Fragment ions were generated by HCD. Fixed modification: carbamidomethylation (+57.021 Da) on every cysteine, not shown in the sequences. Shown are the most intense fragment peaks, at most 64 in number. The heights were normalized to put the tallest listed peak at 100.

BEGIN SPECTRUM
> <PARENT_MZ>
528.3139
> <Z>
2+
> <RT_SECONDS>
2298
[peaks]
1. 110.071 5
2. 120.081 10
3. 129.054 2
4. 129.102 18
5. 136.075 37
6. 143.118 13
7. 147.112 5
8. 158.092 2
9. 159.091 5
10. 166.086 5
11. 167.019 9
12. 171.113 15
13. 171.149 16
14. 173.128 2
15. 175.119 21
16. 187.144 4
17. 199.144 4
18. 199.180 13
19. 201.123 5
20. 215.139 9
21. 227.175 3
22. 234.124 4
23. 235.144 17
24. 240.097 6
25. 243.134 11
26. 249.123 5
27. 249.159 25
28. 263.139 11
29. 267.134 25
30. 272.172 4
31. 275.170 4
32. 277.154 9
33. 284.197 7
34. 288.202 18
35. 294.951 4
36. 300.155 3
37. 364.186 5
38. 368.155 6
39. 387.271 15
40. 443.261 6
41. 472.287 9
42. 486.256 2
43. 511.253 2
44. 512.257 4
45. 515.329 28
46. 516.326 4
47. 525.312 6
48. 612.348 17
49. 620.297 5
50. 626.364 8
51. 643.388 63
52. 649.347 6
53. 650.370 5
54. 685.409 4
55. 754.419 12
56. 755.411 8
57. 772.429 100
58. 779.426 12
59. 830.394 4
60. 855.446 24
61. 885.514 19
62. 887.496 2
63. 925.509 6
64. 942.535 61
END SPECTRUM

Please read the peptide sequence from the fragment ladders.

The precursor appears at m/z 528.3139 with charge 2+; its neutral mass is 1054.613 Da.

y series (read from the C-terminus; start 19.018, water plus a proton):
y1 175.119: +156.101 = R
y2 288.202: +113.083 = L/I
y3 387.271: +99.069 = V
y4 515.329: +128.058 = Q
y5 643.388: +128.059 = Q
y6 772.429: +129.041 = E
y7 885.514: +113.085 = L/I
y8 942.535: +57.021 = G
Gap from the last y ion to MH+: 113.09 = L/I

b series, read from the N-terminus, beginning at a proton (1.007):
b2 171.113: +170.106 = a gap that fits A + V, or G + L/I (order open)
b3 284.197: +113.084 = L/I

Calculated mass 1054.613 Da; matched peptide LGIEQQVLR. The mass differences alone cannot distinguish L from I.

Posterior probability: 99%
Peak annotations: {"143.118": "a(2)", "158.092": "y(1)-NH3", "171.113": "b(2)", "175.119": "y(1)", "215.139": "internal IE-CO", "243.134": "internal IE", "284.197": "b(3)", "288.202": "y(2)", "300.155": "internal GIE", "387.271": "y(3)", "443.261": "y(7)^2+", "515.329": "y(4)", "626.364": "y(5)-NH3", "643.388": "y(5)", "754.419": "y(6)-H2O", "755.411": "y(6)-NH3", "772.429": "y(6)", "885.514": "y(7)", "925.509": "y(8)-NH3", "942.535": "y(8)"}